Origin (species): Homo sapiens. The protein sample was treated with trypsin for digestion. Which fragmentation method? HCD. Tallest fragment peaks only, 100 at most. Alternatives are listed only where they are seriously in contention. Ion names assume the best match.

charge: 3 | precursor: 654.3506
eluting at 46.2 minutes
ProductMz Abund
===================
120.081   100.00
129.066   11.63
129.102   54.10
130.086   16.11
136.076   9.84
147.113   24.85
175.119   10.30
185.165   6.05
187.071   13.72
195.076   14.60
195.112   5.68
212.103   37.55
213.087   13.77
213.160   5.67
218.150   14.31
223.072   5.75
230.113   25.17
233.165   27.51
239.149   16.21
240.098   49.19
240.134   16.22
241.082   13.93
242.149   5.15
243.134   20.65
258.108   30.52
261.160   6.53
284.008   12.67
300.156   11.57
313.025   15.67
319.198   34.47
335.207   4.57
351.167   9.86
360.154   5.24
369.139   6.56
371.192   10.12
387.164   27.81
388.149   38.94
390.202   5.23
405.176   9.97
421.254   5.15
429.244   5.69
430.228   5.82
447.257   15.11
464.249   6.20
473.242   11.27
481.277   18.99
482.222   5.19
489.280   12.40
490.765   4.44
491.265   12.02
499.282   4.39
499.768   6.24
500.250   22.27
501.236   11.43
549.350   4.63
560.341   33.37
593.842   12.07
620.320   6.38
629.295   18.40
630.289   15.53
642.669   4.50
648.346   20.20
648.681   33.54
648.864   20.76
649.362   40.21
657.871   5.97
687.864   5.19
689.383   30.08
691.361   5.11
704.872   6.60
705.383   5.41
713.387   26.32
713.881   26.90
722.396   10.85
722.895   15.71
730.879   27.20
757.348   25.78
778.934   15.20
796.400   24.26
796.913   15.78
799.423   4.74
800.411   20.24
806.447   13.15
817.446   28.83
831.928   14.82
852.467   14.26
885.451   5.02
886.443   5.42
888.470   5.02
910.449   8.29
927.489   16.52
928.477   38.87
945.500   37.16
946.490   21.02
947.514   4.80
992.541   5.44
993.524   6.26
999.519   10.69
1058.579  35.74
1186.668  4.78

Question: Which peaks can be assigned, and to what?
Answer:
147.113	y1 +K
218.150	y2 +A
319.198	y3 +T
447.257	y4 +Q
560.341	y5 +L
689.383	y6 +E
817.446	y7 +Q
945.500	y8 +Q
1058.579	y9 +I
1186.668	y10 +K
593.842	y10^2
657.871	y11^2 +Q
722.396	y12^2 +E
778.934	y13^2 +L
852.467	y14^2 +F
258.108	b2 +QE
405.176	b3 +F
129.102	y1-18
130.086	y1-17
429.244	y4-18
430.228	y4-17
799.423	y7-18
800.411	y7-17
927.489	y8-18
928.477	y8-17
464.249	y8-18^2
648.864	y11-18^2
649.362	y11-17^2
713.387	y12-18^2
713.881	y12-17^2
240.098	b2-18
241.082	b2-17
387.164	b3-18
388.149	b3-17
500.250	b4-18
501.236	b4-17
629.295	b5-18
757.348	b6-18
885.451	b7-18
999.519	b8-17
499.768	b8-18^2
230.113	a2
648.346	p-18^3
648.681	p-17^3
233.165	int FL-28
242.149	int IQ
243.134	int LE
261.160	int FL
371.192	int LEQ
390.202	int EFL
120.081	imm F
722.895	y12^2+i

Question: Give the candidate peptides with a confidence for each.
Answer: QEFLEQKIQQELQTAK (very high, 99%)

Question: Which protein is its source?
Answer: Charged multivesicular body protein 4a (CHMP4A, Q9BY43), residues 37 to 52.

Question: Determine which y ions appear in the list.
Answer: y1, y2, y3, y4, y5, y6, y7, y8, y9, y10, y11, y12, y13 and y14.